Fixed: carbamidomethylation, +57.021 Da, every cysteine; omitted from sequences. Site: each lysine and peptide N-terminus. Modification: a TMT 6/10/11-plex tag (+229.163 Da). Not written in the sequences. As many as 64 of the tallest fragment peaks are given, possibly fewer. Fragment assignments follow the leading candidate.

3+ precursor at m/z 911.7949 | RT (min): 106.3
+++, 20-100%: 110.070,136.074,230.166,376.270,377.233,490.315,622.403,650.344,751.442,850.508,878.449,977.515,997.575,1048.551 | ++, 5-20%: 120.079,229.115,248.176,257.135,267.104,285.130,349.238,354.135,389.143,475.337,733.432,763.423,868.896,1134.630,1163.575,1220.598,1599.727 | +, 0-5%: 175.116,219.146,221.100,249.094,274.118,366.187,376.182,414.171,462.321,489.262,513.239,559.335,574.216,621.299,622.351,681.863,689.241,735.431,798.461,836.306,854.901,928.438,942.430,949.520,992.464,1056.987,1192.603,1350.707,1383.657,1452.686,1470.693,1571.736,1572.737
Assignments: 110.07: immonium H, 120.08: immonium F, 136.07: immonium Y, 229.12: int LD, 230.17: tag ion, 249.09: int EH-H2O, 257.14: int HF-CO, 267.10: int EH, 274.12: int IC, 285.13: int HF, 349.24: a1, 354.14: int SEH, 376.18: int FVE, 376.27: y1, 377.23: b1, 389.14: int CLD, 414.17: int EHF, 462.32: a2, 475.34: y2, 490.32: b2, 513.24: int EHFV, 622.35: a3, 622.40: y3, 650.34: b3, 733.43: y4-H2O, 735.43: a4, 751.44: y4, 763.42: b4, 850.51: y5, 868.90: b13^2, 878.45: b5, 942.43: b14^2, 949.52: a6, 977.52: b6, 997.58: y6, 1048.55: b7, 1134.63: y7, 1163.58: b8, 1192.60: a9, 1220.60: b9, 1350.71: y9, 1383.66: b10, 1452.69: b11-H2O, 1470.69: b11, 1571.74: a12, 1572.74: a12 13C, 1599.73: b12
Peptide: FICLDVAN(+0.98)GYSEHFVEFVK, 0.99
Mods: deamidation on N8
Elemental formula: C122[13C]8H191N25[15N]2O35S
Calculated monoisotopic mass: 2732.3926 Da
Precursor error: -10.9 ppm
Share of listed intensity explained: 93%
Bond coverage: 18 of 18
Measured neutral mass: 2732.363 Da

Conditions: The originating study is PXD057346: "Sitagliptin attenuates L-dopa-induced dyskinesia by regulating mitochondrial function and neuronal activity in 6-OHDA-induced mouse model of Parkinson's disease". The origin of the sample is Mus musculus. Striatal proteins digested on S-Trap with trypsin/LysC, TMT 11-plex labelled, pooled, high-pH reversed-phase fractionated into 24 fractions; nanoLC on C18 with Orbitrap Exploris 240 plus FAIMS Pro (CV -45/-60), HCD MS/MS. Sample conditions: run type: fraction series; material: striatum; mixed conditions: vehicle + L-dopa and sitagliptin + L-dopa; fraction: fraction 07. The proteins had been digested by trypsin. MS2 spectra: HCD, acquired on Orbitrap Exploris 240.